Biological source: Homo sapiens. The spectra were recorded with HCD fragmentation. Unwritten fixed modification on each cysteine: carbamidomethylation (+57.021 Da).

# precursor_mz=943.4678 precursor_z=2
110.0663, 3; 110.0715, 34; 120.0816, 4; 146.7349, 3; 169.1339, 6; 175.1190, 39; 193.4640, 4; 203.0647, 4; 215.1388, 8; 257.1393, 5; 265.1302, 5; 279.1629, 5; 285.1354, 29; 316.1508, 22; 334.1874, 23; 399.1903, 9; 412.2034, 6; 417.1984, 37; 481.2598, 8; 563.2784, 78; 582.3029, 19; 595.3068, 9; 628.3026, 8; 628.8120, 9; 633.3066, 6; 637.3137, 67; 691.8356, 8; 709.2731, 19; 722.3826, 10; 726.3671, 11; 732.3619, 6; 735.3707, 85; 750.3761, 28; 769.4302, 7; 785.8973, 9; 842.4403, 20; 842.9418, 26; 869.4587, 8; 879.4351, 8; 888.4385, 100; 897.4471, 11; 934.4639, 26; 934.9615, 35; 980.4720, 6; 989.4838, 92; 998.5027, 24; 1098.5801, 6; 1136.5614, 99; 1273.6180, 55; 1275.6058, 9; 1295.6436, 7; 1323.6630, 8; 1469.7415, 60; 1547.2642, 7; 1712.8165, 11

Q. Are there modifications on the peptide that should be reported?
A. None to report.

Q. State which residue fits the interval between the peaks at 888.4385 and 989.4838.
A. Between the peaks lies a gap of 101.0453, matching threonine (T), for which the residue mass is 101.0477.

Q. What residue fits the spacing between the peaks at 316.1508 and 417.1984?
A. The residue mass of threonine (T) is 101.0477, which matches the gap of 101.0476.

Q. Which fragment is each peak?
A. 175.12 = y1, 563.28 = y5, 888.44 = y8, 989.48 = y9, 1136.56 = y10, 1273.62 = y11, 637.31 = y11^2+, 1469.74 = y13, 735.37 = y13^2+, 785.90 = y14^2+, 842.44 = y15^2+, 203.06 = b2, 316.15 = b3, 417.20 = b4, 750.38 = b7, 897.45 = b8, 998.50 = b9, 1323.66 = b12, 628.30 = y11-H2O^2+, 726.37 = y13-H2O^2+, 399.19 = b4-H2O, 595.31 = b6-H2O, 732.36 = b7-H2O, 879.44 = b8-H2O, 722.38 = a7, 934.46 = precursor-H2O^2+, 934.96 = precursor-NH3^2+, 215.14 = internal LT, 257.14 = internal HF-CO, 285.14 = internal HF, 334.19 = internal PVH, 481.26 = internal PVHF, 582.30 = internal PVHFT, 110.07 = imm H, 120.08 = imm F, 842.94 = y15^2+ isotope

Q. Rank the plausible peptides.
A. SDLTPVHFTPLDSSVDR
Assignment confidence: 0.99

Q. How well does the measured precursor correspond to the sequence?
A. Taking 943.4682 as the calculated m/z, the error equals -0.4 ppm.